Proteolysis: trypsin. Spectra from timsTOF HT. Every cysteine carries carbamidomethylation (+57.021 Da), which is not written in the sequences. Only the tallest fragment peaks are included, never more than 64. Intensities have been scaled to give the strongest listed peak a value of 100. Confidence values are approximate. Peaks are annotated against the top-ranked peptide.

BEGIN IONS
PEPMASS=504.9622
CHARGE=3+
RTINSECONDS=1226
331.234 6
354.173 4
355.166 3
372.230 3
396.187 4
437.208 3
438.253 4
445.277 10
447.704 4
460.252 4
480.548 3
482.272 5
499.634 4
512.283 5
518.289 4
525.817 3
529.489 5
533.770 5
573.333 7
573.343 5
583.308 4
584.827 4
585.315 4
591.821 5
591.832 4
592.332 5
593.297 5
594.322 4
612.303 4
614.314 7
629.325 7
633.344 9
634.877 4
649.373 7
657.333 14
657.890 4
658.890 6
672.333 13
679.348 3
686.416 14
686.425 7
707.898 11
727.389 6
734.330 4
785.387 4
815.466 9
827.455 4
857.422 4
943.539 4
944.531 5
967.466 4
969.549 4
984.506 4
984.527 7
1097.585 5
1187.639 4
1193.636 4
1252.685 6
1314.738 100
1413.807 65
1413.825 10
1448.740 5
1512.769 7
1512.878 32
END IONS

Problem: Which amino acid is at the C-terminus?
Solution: It is lysine (K).

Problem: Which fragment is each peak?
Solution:
y11	1314.738
y12	1413.807
p	1512.878
y6	686.416
y4	445.277
y7	815.466
y5	573.333
y3	331.234
b10(2+) 13C	592.332
y10-18(2+)	584.827
b10(2+)	591.832
b10-17(2+)	583.308
b7	827.455
y8	943.539
y10-17(2+)	585.315

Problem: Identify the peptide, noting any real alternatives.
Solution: VVKDKQELQNIAK - 99%